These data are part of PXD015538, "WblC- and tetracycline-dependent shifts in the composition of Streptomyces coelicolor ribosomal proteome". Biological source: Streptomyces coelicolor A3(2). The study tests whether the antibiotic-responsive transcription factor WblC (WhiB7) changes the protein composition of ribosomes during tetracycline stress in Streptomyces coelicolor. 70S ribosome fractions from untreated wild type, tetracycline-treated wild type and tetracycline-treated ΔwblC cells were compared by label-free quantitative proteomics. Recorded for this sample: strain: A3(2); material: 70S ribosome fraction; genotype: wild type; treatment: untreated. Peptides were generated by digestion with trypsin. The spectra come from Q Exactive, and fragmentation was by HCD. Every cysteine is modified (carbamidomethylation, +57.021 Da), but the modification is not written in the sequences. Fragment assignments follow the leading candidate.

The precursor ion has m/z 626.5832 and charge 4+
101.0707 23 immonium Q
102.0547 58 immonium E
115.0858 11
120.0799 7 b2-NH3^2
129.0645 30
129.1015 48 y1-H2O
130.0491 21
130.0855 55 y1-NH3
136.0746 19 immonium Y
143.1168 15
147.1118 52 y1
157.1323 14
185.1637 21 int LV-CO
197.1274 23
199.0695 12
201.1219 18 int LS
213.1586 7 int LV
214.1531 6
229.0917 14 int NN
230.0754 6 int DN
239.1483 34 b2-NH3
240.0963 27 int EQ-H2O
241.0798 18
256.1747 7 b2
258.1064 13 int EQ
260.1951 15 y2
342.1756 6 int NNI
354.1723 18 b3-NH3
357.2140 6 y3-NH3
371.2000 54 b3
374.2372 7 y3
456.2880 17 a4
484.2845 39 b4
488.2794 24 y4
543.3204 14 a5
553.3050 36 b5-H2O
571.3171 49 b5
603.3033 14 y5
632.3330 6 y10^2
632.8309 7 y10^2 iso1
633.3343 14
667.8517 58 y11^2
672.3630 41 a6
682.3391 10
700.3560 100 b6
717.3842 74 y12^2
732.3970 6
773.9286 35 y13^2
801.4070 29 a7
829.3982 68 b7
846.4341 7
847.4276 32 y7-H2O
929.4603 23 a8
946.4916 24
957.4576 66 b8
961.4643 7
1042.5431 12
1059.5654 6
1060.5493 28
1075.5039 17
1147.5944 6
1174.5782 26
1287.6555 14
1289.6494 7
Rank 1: VRDLSEEQLVAIREYVDNNIK, almost certain, 99%
Error: -1.6 ppm | Explained intensity: 79% | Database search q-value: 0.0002 | Protein: Small ribosomal subunit protein uS13 (rpsM, O86773) | Protein positions: 45-65 | Taxon: Streptomyces coelicolor | Observed mass: 2502.304 Da | Residues whose order the peaks leave open: V1-R2, I12-V16